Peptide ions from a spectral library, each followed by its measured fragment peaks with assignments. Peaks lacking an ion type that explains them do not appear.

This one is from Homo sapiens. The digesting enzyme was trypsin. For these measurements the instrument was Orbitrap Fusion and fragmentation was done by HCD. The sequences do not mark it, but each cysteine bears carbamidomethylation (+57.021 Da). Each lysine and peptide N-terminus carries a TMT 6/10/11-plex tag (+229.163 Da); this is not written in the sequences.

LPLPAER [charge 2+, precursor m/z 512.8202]
* 141.101 3 int PA-CO
* 158.092 8 y1-NH3+
* 169.097 9 int PA
* 175.118 60 y1+
* 183.148 7 int PL-CO
* 201.086 1 int AE
* 211.143 7 int PL
* 230.169 100 cleaved tag
* 287.133 5 y2-NH3+
* 298.139 11 int PAE
* 304.161 2 y2+
* 308.195 2 int PLP
* 315.258 39 a1+
* 343.253 51 b1+
* 358.171 3 y3-NH3+
* 379.233 3 int PLPA
* 440.305 7 b2+
* 455.222 29 y4-NH3+
* 472.249 18 y4+
* 508.273 2 int PLPAE
* 525.394 8 a3+
* 553.389 38 b3+
* 568.312 2 y5-NH3+
* 585.333 4 y5+
* 665.357 5 y6-NH3+
* 682.385 79 y6+
* 693.482 3 a5+
* 721.480 6 b5+
Probability correct: 95%

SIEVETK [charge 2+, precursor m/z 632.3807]
* 230.169 100 cleaved tag
* 289.206 9 a1+
* 317.201 30 b1+
* 376.275 22 y1+
* 402.292 8 a2+
* 430.286 12 b2+
* 465.773 4 y6-NH3++
* 477.323 22 y2+
* 531.330 7 a3+
* 559.329 40 b3+
* 606.366 16 y3+
* 623.372 8 parent-H2O++
* 658.391 14 b4+
* 705.437 14 y4+
* 787.437 20 b5+
* 834.480 11 y5+
* 888.483 8 b6+
* 947.561 9 y6+
Probability correct: 99%

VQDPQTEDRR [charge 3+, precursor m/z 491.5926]
* 158.092 4 y1-NH3+
* 166.113 38 y2++
* 175.119 43 y1+
* 215.114 3 y3-NH3++
* 223.626 6 y3++
* 230.170 100 cleaved tag
* 301.244 7 a1+
* 313.207 4 y2-H2O+
* 327.167 3 int PQT
* 329.238 21 b1+
* 331.217 19 y2+
* 338.671 4 y5++
* 394.193 4 y6-NH3++
* 402.702 3 y6++
* 428.235 3 y3-H2O+
* 429.218 4 y3-NH3+
* 429.296 3 a2+
* 442.220 6 y7-H2O++
* 442.717 7 y7-NH3++
* 446.240 3 y3+
* 451.228 61 y7++
* 457.297 18 b2+
* 571.232 5 int PQTED
* 572.323 79 b3+
* 658.328 3 y5-H2O+
* 659.304 12 y5-NH3+
* 676.339 4 y5+
* 727.339 4 int PQTEDR
* 787.375 6 y6-NH3+
* 804.402 3 y6+
* 884.430 4 y7-NH3+
Probability correct: 99%

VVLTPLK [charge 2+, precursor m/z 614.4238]
* 230.169 100 cleaved tag
* 301.243 21 a1+
* 329.237 33 b1+
* 376.275 45 y1+
* 428.305 27 b2+
* 489.358 10 y2+
* 541.391 19 b3+
* 586.410 43 y3+
* 624.428 3 b4-H2O+
* 642.437 20 b4+
* 687.461 15 y4+
* 800.540 9 y5+
* 899.610 12 y6+
Probability correct: 99%

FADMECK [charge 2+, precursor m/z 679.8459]
* 120.080 2 Imm-F
* 230.170 100 cleaved tag
* 349.243 11 a1+
* 376.276 14 y1+
* 377.236 15 b1+
* 420.277 3 a2+
* 448.275 6 b2+
* 536.304 12 y2+
* 563.301 33 b3+
* 665.343 6 y3+
* 694.333 5 b4+
* 795.385 4 a5+
* 796.388 21 y4+
* 823.380 11 b5+
* 911.418 6 y5+
* 955.423 3 a6+
* 982.448 13 y6+
* 983.423 6 b6+
Probability correct: 99%